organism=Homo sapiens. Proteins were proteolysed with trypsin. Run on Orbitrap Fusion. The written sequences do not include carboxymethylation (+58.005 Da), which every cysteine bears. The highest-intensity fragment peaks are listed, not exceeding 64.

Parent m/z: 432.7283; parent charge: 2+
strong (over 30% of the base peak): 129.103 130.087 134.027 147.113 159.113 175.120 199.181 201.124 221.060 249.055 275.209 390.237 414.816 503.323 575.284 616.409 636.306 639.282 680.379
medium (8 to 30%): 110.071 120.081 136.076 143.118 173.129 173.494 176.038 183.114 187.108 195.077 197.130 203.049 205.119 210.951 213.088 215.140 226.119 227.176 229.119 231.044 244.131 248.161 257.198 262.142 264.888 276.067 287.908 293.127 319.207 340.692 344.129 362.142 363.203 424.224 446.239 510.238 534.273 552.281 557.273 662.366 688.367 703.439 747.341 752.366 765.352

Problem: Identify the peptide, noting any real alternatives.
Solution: CSLIDKK (confident, 99%)

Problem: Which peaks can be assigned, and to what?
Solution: y1 +K at 147.11, y2 +K at 275.21, y3 +D at 390.24, y4 +I at 503.32, y5 +L at 616.41, y6 +S at 703.44, b2 +CS at 249.06, b3 +L at 362.14, y1-H2O at 129.10, y1-NH3 at 130.09, y2-H2O at 257.20, b2-H2O at 231.04, b3-H2O at 344.13, a1 at 134.03, a2 at 221.06

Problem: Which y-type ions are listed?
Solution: y1, y2, y3, y4, y5 and y6.